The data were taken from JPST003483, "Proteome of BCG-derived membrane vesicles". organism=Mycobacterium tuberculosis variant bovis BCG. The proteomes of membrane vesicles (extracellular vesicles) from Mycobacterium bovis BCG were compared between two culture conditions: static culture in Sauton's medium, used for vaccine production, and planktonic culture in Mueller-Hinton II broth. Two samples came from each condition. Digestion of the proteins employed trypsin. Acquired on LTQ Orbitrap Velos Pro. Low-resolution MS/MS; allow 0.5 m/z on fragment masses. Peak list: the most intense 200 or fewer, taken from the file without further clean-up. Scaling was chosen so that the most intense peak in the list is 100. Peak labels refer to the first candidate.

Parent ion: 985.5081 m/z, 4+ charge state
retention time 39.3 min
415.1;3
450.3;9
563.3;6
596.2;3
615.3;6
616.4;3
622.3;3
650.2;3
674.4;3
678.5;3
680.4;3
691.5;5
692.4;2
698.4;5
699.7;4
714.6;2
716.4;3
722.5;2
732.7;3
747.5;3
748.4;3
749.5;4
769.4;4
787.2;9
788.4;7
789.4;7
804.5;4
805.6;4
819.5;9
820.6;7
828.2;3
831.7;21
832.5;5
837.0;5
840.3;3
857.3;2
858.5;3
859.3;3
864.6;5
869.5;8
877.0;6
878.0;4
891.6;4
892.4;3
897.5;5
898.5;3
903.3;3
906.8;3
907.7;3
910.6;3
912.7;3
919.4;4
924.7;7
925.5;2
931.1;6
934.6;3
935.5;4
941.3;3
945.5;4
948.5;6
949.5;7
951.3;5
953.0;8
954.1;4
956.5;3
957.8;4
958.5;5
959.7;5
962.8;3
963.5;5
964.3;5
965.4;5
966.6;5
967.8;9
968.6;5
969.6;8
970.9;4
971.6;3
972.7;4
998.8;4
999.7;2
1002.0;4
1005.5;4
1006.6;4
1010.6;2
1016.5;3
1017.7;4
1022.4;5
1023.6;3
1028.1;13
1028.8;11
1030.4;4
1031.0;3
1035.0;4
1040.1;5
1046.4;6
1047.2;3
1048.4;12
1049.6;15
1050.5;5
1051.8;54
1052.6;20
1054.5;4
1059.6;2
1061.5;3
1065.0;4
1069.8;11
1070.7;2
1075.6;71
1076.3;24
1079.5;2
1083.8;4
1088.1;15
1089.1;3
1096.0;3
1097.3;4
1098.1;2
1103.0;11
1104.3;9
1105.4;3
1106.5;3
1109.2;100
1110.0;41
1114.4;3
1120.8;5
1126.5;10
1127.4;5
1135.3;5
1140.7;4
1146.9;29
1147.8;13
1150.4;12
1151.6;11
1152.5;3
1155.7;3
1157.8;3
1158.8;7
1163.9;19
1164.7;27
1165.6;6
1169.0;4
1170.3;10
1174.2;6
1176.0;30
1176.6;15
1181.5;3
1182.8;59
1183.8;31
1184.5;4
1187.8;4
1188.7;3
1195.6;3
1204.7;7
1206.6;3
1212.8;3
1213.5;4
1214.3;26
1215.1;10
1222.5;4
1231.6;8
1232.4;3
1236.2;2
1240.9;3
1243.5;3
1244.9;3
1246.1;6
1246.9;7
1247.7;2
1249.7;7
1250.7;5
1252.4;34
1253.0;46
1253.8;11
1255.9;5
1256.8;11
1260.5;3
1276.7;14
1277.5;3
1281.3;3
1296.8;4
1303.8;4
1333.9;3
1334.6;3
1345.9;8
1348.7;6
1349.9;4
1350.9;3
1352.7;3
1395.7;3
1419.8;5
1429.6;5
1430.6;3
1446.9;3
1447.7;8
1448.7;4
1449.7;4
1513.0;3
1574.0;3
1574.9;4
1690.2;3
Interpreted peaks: 450.3 y3 +FQR | 563.3 y4 +L | 819.5 y6 +QQ | 948.5 y7 +E | 1049.6 y8 +T | 1150.4 y9 +T | 1249.7 y10 +V | 1348.7 y11 +V | 1048.4 y19++ | 1182.8 y22++ +PGD | 831.7 y23+++ +K | 1028.1 y28+++ | 1051.8 y29+++ +A | 1075.6 y30+++ +A | 1109.2 y31+++ +T | 1146.9 y32+++ +L | 1176.0 y33+++ +S | 1214.3 y34+++ +D | 1252.4 y35+++ +D | 415.1 b4 | 615.3 b6 +SL | 787.2 b8 +TA | 858.5 b9 +A | 1005.5 b10 +M(+15.99) | 1447.7 b14 | 1126.5 b33+++ | 616.4 b6 iso1 | 1050.5 y8 iso1 | 1250.7 y10 iso1 | 1448.7 b14 iso1
Rank 1: LADDSLTAAM(+15.99)DTLLKPGDVATAPVHAVVTTEQQLFQR (0.99)
Mass error: -1.6 ppm
Matched intensity: 38%
Bond coverage: 20 of 36
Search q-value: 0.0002
Protein: Uncharacterized protein Rv1836c (Rv1836c, P9WLQ9)
Measured neutral mass: 3938.003 Da
Order not shown by the fragments: L1-A2, D11-L14, P16-D18, V19-A26, F35-R37